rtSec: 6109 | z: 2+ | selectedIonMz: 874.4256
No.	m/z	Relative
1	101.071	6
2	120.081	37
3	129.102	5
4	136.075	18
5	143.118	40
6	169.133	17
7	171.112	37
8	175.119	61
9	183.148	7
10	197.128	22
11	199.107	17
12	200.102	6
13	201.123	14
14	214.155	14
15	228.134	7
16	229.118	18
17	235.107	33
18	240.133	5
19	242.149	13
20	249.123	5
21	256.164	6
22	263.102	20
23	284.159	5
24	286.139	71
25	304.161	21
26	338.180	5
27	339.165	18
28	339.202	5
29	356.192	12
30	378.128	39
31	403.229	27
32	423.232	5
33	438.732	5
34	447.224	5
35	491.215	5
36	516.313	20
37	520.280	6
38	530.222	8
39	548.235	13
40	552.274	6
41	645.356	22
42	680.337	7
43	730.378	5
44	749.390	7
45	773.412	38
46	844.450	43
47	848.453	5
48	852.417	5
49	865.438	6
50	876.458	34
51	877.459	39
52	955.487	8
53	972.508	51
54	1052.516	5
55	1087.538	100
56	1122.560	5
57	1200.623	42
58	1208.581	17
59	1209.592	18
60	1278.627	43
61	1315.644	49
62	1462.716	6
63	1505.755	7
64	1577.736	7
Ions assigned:
175.119 y1 +R
304.161 y2 +E
403.229 y3 +V
516.313 y4 +I
645.356 y5 +E
773.412 y6 +Q
844.450 y7 +A
972.508 y8 +Q
1087.538 y9 +D
1200.623 y10 +L
1315.644 y11 +D
1462.716 y12 +F
1577.736 y13 +D
171.112 b2 +GI
286.139 b3 +D
548.235 b5 +FD
955.487 y8-NH3
530.222 b5-H2O
143.118 a2
200.102 internal-QA
201.123 internal-ID-CO
229.118 internal-ID
235.107 internal-DF-CO
263.102 internal-DF
378.128 internal-DFD
491.215 internal-IDFD
101.071 imm(Q)
120.081 imm(F)
Best hit: GIDFDLDQAQEIVER, confident
Mods: none
Bonds covered: 13 of 14
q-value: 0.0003
Protein match: Otoancorin (Otoa, A0A2B4SUC9)
Taxon: Stylophora pistillata
Measured neutral mass: 1746.837 Da

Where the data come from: The digesting enzyme was trypsin. Spectra from Q Exactive HF.